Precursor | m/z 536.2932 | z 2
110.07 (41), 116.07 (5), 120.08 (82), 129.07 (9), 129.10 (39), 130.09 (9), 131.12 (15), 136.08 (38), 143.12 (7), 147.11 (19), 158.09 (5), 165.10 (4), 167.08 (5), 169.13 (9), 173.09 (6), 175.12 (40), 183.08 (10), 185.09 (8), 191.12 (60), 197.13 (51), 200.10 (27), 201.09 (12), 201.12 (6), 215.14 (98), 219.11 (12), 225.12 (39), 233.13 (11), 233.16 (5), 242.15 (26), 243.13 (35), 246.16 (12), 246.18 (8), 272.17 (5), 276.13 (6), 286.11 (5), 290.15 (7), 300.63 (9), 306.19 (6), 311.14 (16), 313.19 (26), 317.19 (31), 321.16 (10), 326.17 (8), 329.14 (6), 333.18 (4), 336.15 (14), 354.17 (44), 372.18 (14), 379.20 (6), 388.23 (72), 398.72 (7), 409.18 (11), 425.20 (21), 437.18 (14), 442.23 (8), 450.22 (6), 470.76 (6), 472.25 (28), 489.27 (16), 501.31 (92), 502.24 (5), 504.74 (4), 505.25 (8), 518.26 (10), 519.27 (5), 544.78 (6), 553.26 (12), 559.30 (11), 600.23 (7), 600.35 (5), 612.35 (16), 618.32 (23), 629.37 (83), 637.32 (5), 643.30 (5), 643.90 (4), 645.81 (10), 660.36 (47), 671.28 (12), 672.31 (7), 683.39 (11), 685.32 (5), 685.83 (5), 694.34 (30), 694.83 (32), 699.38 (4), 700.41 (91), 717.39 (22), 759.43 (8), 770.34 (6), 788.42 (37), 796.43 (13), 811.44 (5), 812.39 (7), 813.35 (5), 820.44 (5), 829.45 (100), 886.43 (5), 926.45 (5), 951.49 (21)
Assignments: 175.12 = y1 +R | 246.16 = y2 +A | 317.19 = y3 +A | 388.23 = y4 +A | 501.31 = y5 +L | 629.37 = y6 +Q | 700.41 = y7 +A | 829.45 = y8 +E | 243.13 = b2 +EL | 372.18 = b3 +E | 158.09 = y1-NH3 | 612.35 = y6-NH3 | 683.39 = y7-NH3 | 811.44 = y8-H2O | 225.12 = b2-H2O | 354.17 = b3-H2O | 425.20 = b4-H2O | 553.26 = b5-H2O | 215.14 = a2 | 173.09 = EA-CO internal | 183.08 = EA-H2O internal | 200.10 = AQ internal | 201.09 = EA internal | 242.15 = QL internal | 311.14 = EAQ-H2O internal | 313.19 = AQL internal | 329.14 = EAQ internal | 442.23 = LEAQ internal
Interpretation: ELEAQLAAAR
Probability correct: 99%
Modified residues: none
Error: -0.2 ppm
Precursor neutral mass: 1070.572 Da
Order not shown by the fragments: E1-L2
Another precursor seems to contribute: AFPSDHYAVESQVR [z=3] - 219.11 = b2 | 489.27 = y4 | 618.32 = y5 | 717.39 = y6 | 788.42 = y7 | 951.49 = y8

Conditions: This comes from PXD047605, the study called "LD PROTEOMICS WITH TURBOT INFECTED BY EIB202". Organism(s): Scophthalmus maximus. Experimental condition: material: liver lipid droplets; time: 48 hours post-injection; treatment: PBS injection (control). Proteolytic enzyme: trypsin. The instrument was Q Exactive HF, and the fragmentation method was HCD.